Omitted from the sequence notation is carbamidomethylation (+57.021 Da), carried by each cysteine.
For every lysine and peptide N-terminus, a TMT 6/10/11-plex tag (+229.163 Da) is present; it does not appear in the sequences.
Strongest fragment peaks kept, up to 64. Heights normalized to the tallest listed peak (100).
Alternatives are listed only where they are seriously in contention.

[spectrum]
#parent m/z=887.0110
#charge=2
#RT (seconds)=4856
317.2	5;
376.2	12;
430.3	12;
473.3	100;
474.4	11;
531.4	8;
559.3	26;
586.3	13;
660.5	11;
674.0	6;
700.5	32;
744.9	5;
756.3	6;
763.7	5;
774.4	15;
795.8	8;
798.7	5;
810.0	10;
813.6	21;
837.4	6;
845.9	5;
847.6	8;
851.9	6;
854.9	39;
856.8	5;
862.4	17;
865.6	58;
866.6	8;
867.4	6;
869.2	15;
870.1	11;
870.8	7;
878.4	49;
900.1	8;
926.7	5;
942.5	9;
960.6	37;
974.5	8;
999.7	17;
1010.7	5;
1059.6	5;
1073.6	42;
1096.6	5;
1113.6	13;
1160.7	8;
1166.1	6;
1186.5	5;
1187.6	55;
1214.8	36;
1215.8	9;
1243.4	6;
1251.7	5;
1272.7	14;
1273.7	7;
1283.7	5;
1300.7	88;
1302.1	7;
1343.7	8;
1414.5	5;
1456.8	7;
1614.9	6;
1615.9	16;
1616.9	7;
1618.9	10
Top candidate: SLETNGEINLPK
Certainty: 99%
Other contenders: nothing close
Molecular formula: C72[13C]8H135N17[15N]2O25
Monoisotopic mass: 1772.0086 Da
Mass error: -0.6 ppm
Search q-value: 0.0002
Species: Homo sapiens
Precursor neutral mass: 1772.007 Da
Stretches of unproven order: G6-E7
Ion assignments: 317.2 b1; 376.2 y1; 430.3 b2; 473.3 y2; 474.4 y2 isotope; 531.4 a3; 559.3 b3; 586.3 y3; 660.5 b4; 700.5 y4; 774.4 b5; 813.6 y5; 878.4 precursor-H2O++; 942.5 y6 or b7-H2O; 960.6 b7; 999.7 y7; 1073.6 b8; 1096.6 y8-NH3; 1113.6 y8; 1187.6 b9; 1214.8 y9; 1215.8 y9 isotope; 1272.7 a10; 1283.7 b10-NH3; 1300.7 b10; 1343.7 y10; 1456.8 y11

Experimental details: Taxonomy: Homo sapiens. Sample conditions: fraction: 2. Cleaved with trypsin. Fragmentation by CID; spectra measured on Orbitrap Fusion Lumos. Fragments were measured at unit resolution, so match them within 0.5 m/z.